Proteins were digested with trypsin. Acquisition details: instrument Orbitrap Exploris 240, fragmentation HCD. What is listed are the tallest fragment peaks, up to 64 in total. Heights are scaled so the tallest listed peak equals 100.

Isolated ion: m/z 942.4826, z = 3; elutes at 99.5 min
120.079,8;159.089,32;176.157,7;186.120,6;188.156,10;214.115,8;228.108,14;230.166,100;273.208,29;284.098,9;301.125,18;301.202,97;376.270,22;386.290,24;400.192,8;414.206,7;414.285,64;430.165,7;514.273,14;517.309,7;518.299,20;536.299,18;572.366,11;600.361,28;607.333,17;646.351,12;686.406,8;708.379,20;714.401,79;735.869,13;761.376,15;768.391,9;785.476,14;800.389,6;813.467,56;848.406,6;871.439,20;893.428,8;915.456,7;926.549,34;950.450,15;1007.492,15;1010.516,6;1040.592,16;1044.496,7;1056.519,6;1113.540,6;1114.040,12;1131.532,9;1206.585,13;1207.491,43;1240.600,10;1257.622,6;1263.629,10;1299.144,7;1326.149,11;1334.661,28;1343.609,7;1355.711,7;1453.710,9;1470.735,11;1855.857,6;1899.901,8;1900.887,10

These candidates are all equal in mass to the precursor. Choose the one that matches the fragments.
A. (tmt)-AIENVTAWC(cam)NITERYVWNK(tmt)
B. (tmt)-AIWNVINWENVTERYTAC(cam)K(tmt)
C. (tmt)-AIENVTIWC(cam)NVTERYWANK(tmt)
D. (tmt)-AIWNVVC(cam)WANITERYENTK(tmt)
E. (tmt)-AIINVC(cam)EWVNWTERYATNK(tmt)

(B)
Looking at matched b and y ions, we get 4 for A, 23 for B, 4 for C, 8 for D and 4 for E.

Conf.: 99%
Interpreted peaks: 376.270 -> y1, 536.299 -> y2, 607.333 -> y3, 708.379 -> y4, 871.439 -> y5, 514.273 -> y6^2+, 1257.622 -> y8, 1470.735 -> y10, 735.869 -> y10^2+, 800.389 -> y11^2+, 893.428 -> y12^2+, 1899.901 -> y13, 950.450 -> y13^2+, 1056.519 -> y15^2+, 1113.540 -> y16^2+, 1206.585 -> y17^2+, 301.202 -> b1, 414.285 -> b2, 600.361 -> b3, 714.401 -> b4, 813.467 -> b5, 926.549 -> b6, 1040.592 -> b7, 1355.711 -> b9, 1010.516 -> y6-NH3, 1240.600 -> y8-NH3, 1453.710 -> y10-NH3, 273.208 -> a1, 386.290 -> a2, 572.366 -> a3, 686.406 -> a4, 785.476 -> a5, 186.120 -> int(NV-CO), 214.115 -> int(NV), 301.125 -> int(WN), 400.192 -> int(WNV), 414.206 -> int(IWN), 430.165 -> int(NWE), 159.089 -> immonium W, 230.166 -> intact tag, 1114.040 -> y16^2+ isotope